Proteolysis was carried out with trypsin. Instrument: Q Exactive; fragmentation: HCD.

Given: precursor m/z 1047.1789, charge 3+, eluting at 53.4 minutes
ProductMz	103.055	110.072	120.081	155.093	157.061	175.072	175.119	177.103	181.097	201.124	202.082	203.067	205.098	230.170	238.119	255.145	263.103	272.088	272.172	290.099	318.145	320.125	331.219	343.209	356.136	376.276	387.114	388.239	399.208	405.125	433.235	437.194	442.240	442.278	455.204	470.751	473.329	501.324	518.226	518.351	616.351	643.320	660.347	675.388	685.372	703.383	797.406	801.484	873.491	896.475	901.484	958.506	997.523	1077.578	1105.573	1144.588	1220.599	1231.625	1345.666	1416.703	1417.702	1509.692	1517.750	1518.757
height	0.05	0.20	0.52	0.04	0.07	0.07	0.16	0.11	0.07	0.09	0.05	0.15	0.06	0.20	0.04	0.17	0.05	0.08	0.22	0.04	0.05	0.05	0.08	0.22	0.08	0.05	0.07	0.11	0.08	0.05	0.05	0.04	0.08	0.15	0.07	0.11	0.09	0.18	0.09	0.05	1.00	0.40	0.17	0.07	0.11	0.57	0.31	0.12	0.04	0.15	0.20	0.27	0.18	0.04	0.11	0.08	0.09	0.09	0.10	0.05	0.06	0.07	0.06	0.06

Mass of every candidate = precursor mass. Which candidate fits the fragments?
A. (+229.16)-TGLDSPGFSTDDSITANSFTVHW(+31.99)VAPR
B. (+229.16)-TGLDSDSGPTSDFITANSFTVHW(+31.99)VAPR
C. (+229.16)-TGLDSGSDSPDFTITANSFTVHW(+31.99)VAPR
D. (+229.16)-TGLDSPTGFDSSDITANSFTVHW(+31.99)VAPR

Option D, (+229.16)-TGLDSPTGFDSSDITANSFTVHW(+31.99)VAPR.

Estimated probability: 0.90
Interpreted peaks:
immonium H: 110.07
immonium F: 120.08
internal SS-H2O: 157.06
internal SS: 175.07
y1: 175.12
internal GF-CO: 177.10
internal TV: 201.12
internal NS: 202.08
internal DS: 203.07
internal GF: 205.10
intact tag: 230.17
y2-NH3: 255.15
internal FD: 263.10
internal DSS-H2O: 272.09
y2: 272.17
internal DSS: 290.10
internal W(+31.99)V: 318.15
internal GFD: 320.13
b1: 331.22
y3: 343.21
internal HW(+31.99): 356.14
b2: 388.24
y6++: 399.21
internal DSSD: 405.13
y4: 442.28
internal VHW(+31.99): 455.20
a3: 473.33
b3: 501.32
internal PTGFD: 518.23
b4: 616.35
y5-NH3: 643.32
y5: 660.35
a5: 675.39
b5-H2O: 685.37
b5: 703.38
y6: 797.41
a7: 873.49
y7: 896.48
b7: 901.48
b8: 958.51
y8: 997.52
a9: 1077.58
b9: 1105.57
y9: 1144.59
b10: 1220.60
y10: 1231.63
y11: 1345.67
y12: 1416.70
y12 13C: 1417.70
b13: 1509.69
y13: 1517.75
y13 13C: 1518.76